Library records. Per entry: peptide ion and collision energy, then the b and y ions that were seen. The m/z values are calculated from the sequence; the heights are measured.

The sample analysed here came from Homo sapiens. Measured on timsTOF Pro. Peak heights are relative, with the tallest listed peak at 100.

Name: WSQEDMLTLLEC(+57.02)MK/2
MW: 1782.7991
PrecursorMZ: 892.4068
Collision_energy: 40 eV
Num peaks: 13
274.1186 50 b2+
278.1533 68 y2+
402.1772 34 b3+
438.1839 54 y3+
531.2198 43 b4+
567.2265 31 y4+
680.3106 32 y5+
793.3947 71 y6+
890.3713 11 b7+
894.4423 66 y7+
991.4189 48 b8+
1007.5264 100 y8+
1138.5669 27 y9+

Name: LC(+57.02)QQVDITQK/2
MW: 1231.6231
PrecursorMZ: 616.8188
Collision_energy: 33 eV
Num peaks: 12
274.1220 30 b2+
376.2191 31 y3+
402.1806 100 b3+
489.3031 27 y4+
530.2391 25 b4+
604.3301 26 y5+
629.3076 4 b5+
703.3985 59 y6+
744.3345 51 b6+
831.4570 43 y7+
959.5156 43 y8+
1119.5463 22 y9+

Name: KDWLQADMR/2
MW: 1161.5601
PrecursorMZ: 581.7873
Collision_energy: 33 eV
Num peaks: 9
306.1594 64 y2+
430.2085 58 b3+
492.2235 81 y4+
543.2925 30 b4+
620.2820 100 y5+
733.3661 21 y6+
857.4152 27 b7+
919.4454 36 y7+
1034.4724 32 y8+

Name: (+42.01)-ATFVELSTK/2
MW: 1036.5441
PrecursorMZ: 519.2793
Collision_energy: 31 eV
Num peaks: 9
248.1605 47 y2+
335.1925 100 y3+
362.1711 38 b3+
448.2766 95 y4+
461.2395 42 b4+
577.3192 95 y5+
676.3876 69 y6+
823.4560 58 y7+
924.5037 82 y8+

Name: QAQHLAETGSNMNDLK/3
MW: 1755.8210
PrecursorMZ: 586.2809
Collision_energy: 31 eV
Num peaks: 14
260.1969 93 y2+
489.2667 52 y4+
512.2463 65 b10++
620.3073 68 y5+
649.3416 70 b6+
734.3502 100 y6+
778.3842 70 b7+
779.3699 66 y14++
821.3822 76 y7+
878.4036 77 y8+
879.4319 77 b8+
936.4534 96 b9+
979.4513 63 y9+
1023.4854 17 b10+

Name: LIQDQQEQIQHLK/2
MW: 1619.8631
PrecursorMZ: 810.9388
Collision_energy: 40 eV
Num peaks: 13
227.1754 82 b2+
397.2558 100 y3+
525.3143 70 y4+
598.3195 64 b5+
766.4570 86 y6+
855.4207 7 b7+
895.4996 83 y7+
983.4792 55 b8+
1023.5582 50 y8+
1096.5634 22 b9+
1151.6167 50 y9+
1266.6437 77 y10+
1361.6808 11 b11+

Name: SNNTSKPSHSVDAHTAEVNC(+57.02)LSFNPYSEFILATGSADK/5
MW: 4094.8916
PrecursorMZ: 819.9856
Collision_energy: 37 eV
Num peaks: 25
316.1252 48 b3+
477.2254 100 b9++
477.2303 29 y5+
504.2049 39 b5+
520.7414 75 b10++
578.2780 36 y6+
649.3151 76 y7+
749.8748 56 y14++
762.3992 55 y8+
817.8795 21 b16++
875.4833 55 y9+
880.4305 61 y16++
931.9350 92 b18++
980.4885 6 y18++
988.9565 73 b19++
1022.5517 49 y10+
1060.5039 43 y19++
1068.9718 60 b20++
1117.5254 46 y20++
1125.5138 49 b21++
1169.0298 59 b22++
1238.6263 46 y12+
1242.5641 48 b23++
1325.6080 29 b13+
1401.6897 12 y13+

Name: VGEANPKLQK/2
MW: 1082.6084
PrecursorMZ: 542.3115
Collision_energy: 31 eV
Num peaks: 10
275.1714 93 y2+
357.1768 100 b4+
516.3504 43 y4+
613.4032 63 y5+
727.4461 72 y6+
798.4832 40 y7+
809.4516 41 b8+
927.5258 63 y8+
937.5101 52 b9+
984.5472 71 y9+

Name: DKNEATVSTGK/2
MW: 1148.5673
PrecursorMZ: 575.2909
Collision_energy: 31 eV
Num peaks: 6
392.2140 46 y4+
491.2824 69 y5+
592.3301 100 y6+
663.3672 72 y7+
906.4527 12 y9+
946.4476 24 b9+

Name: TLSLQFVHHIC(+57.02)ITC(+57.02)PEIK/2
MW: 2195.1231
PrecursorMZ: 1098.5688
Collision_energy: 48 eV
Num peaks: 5
543.3137 69 b5+
690.3821 56 b6+
747.3705 61 y6+
1133.5693 100 y9+
1270.6283 55 y10+